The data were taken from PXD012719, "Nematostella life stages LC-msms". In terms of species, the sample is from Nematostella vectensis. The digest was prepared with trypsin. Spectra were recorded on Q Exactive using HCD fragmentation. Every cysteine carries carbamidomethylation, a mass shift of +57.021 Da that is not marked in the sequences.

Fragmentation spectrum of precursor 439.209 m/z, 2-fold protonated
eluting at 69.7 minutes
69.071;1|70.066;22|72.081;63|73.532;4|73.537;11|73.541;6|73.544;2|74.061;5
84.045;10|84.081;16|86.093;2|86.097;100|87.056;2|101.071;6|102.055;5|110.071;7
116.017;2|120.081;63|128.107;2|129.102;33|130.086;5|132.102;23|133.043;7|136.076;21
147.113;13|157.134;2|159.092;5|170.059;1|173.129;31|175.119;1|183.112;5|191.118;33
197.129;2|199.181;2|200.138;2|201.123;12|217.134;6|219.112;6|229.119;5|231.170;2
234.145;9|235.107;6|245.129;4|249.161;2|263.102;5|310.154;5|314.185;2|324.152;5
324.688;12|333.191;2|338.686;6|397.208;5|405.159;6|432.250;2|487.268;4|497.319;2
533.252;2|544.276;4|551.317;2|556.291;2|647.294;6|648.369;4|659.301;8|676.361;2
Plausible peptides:
1. AFDFYSK	confident
Modifications: none | Share of listed intensity explained: 33% | Bonds covered: 5 of 6 | Neutral mass: 876.403 Da
Identified fragments:
69.071;1 [unassigned]|70.066;22 [unassigned]|72.081;63 [unassigned]|73.532;4 [unassigned]|73.537;11 [unassigned]|73.541;6 [unassigned]|73.544;2 [unassigned]|74.061;5 [unassigned]
84.045;10 [unassigned]|84.081;16 [imm K-NH3]|86.093;2 [unassigned]|86.097;100 [unassigned]|87.056;2 [unassigned]|101.071;6 [unassigned]|102.055;5 [unassigned]|110.071;7 [unassigned]
116.017;2 [unassigned]|120.081;63 [imm F]|128.107;2 [unassigned]|129.102;33 [y1-H2O]|130.086;5 [y1-NH3]|132.102;23 [unassigned]|133.043;7 [unassigned]|136.076;21 [imm Y]
147.113;13 [y1]|157.134;2 [unassigned]|159.092;5 [unassigned]|170.059;1 [unassigned]|173.129;31 [unassigned]|175.119;1 [unassigned]|183.112;5 [unassigned]|191.118;33 [a2]
197.129;2 [unassigned]|199.181;2 [unassigned]|200.138;2 [unassigned]|201.123;12 [unassigned]|217.134;6 [unassigned]|219.112;6 [b2]|229.119;5 [unassigned]|231.170;2 [unassigned]
234.145;9 [y2]|235.107;6 [unassigned]|245.129;4 [unassigned]|249.161;2 [unassigned]|263.102;5 [unassigned]|310.154;5 [unassigned]|314.185;2 [unassigned]|324.152;5 [unassigned]
324.688;12 [unassigned]|333.191;2 [unassigned]|338.686;6 [unassigned]|397.208;5 [y3]|405.159;6 [unassigned]|432.250;2 [unassigned]|487.268;4 [unassigned]|497.319;2 [unassigned]
533.252;2 [unassigned]|544.276;4 [y4]|551.317;2 [unassigned]|556.291;2 [unassigned]|647.294;6 [unassigned]|648.369;4 [unassigned]|659.301;8 [y5]|676.361;2 [unassigned]